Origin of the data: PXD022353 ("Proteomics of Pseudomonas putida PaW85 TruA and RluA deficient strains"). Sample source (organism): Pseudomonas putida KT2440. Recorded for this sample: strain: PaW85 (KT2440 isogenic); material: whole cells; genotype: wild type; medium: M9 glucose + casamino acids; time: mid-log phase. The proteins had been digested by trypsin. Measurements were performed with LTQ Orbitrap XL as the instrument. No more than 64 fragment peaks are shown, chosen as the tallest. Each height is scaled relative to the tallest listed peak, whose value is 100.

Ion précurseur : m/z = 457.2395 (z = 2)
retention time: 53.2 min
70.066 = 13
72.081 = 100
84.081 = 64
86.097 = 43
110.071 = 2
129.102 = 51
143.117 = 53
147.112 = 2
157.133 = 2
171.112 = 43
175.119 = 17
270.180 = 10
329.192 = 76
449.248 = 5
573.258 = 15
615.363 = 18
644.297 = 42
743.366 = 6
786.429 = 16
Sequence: GLVAEDPGR, 99%
Modifications: none; Theoretical neutral mass: 912.4665 Da; Precursor mass error: -2.2 ppm; Protein match: Flagellar M-ring protein (fliF, Q88ET4)
Peak labels: imm P (70.066), imm V (72.081), imm L/I (86.097), a2+ (143.117), b2+ (171.112), y1+ (175.119), b3+ (270.180), y3+ (329.192), y5+ (573.258), y6+ (644.297), y7+ (743.366)